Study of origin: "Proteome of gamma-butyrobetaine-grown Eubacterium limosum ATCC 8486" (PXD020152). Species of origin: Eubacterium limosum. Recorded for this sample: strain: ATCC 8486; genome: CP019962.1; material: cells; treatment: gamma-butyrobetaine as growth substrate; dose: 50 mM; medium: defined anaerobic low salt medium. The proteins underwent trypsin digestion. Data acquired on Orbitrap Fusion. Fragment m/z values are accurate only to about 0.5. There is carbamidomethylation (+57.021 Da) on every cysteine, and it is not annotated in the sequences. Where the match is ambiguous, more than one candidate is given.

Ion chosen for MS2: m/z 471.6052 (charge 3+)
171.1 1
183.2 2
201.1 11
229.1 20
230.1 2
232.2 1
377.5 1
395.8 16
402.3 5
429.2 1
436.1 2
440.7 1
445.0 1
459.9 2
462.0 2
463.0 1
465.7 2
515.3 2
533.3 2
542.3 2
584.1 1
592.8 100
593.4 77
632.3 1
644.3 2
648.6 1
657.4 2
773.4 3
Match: VEPVKEVVEVGTK
Posterior probability: 0.90
Modifications: none
Molecular formula: C63H109N15O21
Calculated mass: 1411.7922 Da
Explained intensity: 57%
Neutral mass: 1411.794 Da
Residues the ladder does not order: V1-E2, P3-K13
Fragment ions:
y11(2+) 592.8
y11(3+) 395.8
b2 229.1
y5-18 515.3
a2 201.1
p-18(3+) 465.7